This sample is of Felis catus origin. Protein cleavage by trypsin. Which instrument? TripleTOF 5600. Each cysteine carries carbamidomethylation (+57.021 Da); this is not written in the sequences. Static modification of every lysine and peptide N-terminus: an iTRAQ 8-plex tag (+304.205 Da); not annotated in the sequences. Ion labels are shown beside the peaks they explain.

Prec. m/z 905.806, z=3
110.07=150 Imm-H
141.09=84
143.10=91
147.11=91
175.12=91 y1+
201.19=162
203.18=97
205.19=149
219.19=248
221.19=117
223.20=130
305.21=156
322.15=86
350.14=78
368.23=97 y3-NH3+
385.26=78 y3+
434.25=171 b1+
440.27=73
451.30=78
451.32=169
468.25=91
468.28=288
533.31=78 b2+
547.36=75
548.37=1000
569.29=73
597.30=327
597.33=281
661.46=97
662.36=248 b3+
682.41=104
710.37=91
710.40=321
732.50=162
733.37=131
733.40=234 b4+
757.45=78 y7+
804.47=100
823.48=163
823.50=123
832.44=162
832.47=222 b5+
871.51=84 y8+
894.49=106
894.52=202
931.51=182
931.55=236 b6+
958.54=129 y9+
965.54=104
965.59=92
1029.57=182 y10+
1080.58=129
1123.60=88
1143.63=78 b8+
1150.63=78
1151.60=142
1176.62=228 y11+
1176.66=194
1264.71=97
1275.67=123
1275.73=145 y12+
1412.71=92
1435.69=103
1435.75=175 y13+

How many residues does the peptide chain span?
22 residues long.

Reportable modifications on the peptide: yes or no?
No modifications to list.

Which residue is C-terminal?
R = arginine.

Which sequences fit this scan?
1. EVEAVVPDHCVFASNTSALPIR 0.99

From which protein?
enoyl-CoA hydratase (HADHA, A0ABI7XMS2), residues 461 to 482.

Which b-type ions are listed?
b1, b2, b3, b4, b5, b6 and b8.

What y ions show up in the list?
y1, y3, y7, y8, y9, y10, y11, y12 and y13.